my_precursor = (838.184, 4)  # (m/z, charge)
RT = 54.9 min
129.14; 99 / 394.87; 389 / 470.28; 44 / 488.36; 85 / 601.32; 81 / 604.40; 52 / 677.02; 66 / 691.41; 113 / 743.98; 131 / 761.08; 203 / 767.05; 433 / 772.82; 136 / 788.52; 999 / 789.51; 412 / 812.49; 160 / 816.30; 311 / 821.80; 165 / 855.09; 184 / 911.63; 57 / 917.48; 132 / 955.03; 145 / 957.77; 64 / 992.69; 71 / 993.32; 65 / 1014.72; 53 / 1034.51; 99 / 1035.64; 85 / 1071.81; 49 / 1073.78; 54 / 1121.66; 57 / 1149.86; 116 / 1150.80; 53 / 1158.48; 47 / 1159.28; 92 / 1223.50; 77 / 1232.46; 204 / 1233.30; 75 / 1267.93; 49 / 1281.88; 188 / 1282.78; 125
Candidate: MDKLLGELHNLRDQHLNNSSFVPSTSLQR [0.99]
Mods: none | Elemental formula: C143H233N45O46S | Theoretical neutral mass: 3348.6997 Da | Cleavages seen: 13 of 28 | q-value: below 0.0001 | From protein: Pericentriolar material 1 protein (Pcm1, Q9R0L6) | Position in protein: 410-438 | Observed mass: 3348.707 Da
Interpreted peaks: y5 = 604.40, y6 = 691.41, y7 = 788.52, y9 = 1034.51, y10 = 1121.66, y24 3+ = 917.48, y25 3+ = 955.03, y26 3+ = 992.69, y28 3+ = 1073.78, b4 = 488.36, b5 = 601.32, b16 2+ = 957.77, b17 2+ = 1014.72, b17 3+ = 677.02, b18 2+ = 1071.81, b19 3+ = 743.98, b20 2+ = 1158.48, b20 3+ = 772.82, b21 2+ = 1232.46, b21 3+ = 821.80, b22 2+ = 1281.88, b4-H2O = 470.28, b20-H2O 2+ = 1149.86, b22 3+ or y22 3+ = 855.09, y7 13C = 789.51

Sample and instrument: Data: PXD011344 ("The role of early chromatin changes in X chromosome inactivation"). The material is from Mus musculus. Conditions of this sample: strain: TX1072 female embryonic stem cell line or derived clone; material: embryonic stem cell nuclear extract; extract: anti-FLAG immunoprecipitation, on-bead digest. Proteins were digested with trypsin. Data were collected with HCD fragmentation on Orbitrap Fusion. Fragment m/z values are accurate only to about 0.5.